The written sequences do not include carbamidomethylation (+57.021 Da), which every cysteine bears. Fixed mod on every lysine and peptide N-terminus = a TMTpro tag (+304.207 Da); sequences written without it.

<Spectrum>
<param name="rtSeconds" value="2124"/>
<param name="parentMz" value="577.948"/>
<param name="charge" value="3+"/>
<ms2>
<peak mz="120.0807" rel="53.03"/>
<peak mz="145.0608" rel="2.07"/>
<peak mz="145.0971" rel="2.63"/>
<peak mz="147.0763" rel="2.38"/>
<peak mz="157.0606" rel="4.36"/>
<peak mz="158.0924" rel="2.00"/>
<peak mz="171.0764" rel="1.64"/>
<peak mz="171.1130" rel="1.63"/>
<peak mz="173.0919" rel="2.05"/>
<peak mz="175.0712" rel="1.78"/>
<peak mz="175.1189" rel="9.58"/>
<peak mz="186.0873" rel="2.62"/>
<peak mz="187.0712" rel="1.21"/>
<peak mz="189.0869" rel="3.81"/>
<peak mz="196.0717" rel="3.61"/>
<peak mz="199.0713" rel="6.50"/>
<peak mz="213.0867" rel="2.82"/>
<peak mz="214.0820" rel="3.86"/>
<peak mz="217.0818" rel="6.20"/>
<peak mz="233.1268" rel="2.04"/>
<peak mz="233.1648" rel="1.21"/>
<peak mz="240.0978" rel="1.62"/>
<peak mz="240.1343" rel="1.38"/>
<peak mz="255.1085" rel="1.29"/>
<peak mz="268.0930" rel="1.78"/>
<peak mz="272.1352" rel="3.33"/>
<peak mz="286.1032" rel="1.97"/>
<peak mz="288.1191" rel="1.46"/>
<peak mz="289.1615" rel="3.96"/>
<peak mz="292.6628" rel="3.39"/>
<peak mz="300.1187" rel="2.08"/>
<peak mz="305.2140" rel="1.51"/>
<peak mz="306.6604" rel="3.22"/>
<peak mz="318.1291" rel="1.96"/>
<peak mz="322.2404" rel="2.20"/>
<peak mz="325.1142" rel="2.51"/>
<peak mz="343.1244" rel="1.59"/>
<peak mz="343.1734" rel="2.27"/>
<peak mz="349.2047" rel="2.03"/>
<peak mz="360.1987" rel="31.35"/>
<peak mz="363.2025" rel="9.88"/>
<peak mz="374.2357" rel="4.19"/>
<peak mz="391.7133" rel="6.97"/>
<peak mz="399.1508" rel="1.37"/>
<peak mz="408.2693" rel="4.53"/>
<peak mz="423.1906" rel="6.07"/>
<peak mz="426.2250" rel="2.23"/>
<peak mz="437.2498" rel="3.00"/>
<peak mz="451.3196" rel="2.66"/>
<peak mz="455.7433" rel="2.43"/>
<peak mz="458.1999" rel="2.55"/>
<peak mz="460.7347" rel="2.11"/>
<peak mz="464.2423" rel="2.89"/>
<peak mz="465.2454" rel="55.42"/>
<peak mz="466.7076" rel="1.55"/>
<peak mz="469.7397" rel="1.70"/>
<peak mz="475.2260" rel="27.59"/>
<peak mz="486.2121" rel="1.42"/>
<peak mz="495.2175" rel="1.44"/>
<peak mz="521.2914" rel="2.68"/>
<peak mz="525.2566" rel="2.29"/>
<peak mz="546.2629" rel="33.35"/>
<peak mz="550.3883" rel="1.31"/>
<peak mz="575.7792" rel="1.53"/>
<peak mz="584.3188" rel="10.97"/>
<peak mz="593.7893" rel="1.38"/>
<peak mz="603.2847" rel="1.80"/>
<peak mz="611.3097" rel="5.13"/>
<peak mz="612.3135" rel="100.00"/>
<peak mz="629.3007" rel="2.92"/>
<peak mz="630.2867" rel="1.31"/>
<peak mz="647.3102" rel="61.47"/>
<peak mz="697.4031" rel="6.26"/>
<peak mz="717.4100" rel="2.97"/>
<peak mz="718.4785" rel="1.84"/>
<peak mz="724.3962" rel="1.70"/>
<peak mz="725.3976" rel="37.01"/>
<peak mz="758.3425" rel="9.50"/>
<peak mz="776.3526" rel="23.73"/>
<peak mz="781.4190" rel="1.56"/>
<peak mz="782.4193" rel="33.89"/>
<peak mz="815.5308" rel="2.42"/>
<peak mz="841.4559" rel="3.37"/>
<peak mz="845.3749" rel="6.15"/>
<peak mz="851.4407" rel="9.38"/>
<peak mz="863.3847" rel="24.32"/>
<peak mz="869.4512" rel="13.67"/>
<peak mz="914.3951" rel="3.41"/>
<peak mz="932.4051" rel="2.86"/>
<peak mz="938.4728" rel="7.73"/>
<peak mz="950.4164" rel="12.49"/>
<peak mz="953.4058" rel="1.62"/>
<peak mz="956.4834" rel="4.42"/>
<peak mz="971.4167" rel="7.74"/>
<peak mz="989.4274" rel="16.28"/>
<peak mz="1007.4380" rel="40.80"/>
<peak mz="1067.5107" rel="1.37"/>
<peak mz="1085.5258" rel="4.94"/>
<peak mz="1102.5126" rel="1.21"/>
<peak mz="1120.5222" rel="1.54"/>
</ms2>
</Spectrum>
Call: CFLGSSETADANR - 0.99
Modifications: only the fixed ones
Molecular formula: C65[13C]7H115N19[15N]2O26S
Theoretical neutral mass: 1730.8218 Da
Cleavages seen: 12 of 12
Residues whose order the peaks leave open: none
Fragment ions:
612.3135	b2
647.3102	y6
465.2454	b1
120.0807	immonium F
1007.4380	y10
725.3976	b3
782.4193	b4
546.2629	y5
360.1987	y3
475.2260	y4
863.3847	y8
776.3526	y7
989.4274	y10-H2O
869.4512	b5
950.4164	y9
584.3188	a2
175.1189	y1
758.3425	y7-H2O
851.4407	b5-H2O
938.4728	b6-H2O
199.0713	internal-SE-H2O
697.4031	a3
217.0818	internal-SE
845.3749	y8-H2O
423.1906	y8-H2O^2+
1085.5258	b7
956.4834	b6
157.0606	internal-SS-H2O
289.1615	y2
189.0869	internal-SE-CO
841.4559	a5
272.1352	y2-NH3
437.2498	a1
629.3007	y6-H2O
932.4051	y9-H2O
145.0971	internal-TA-CO
186.0873	internal-AN
458.1999	y4-NH3
147.0763	internal-SS-CO
343.1734	y3-NH3
300.1187	internal-SET-H2O
145.0608	internal-GS
173.0919	internal-TA
158.0924	y1-NH3
318.1291	internal-SET
175.0712	internal-SS
171.1130	internal-LG
466.7076	y9-H2O^2+
1120.5222	y11
305.2140	tag ion
288.1191	internal-TAD
495.2175	y10-H2O^2+
1067.5107	b7-H2O
630.2867	y6-NH3
1102.5126	y11-H2O
187.0712	internal-AD

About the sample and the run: Sample from Mus musculus. The digesting enzyme was trypsin. Fragmentation method: HCD.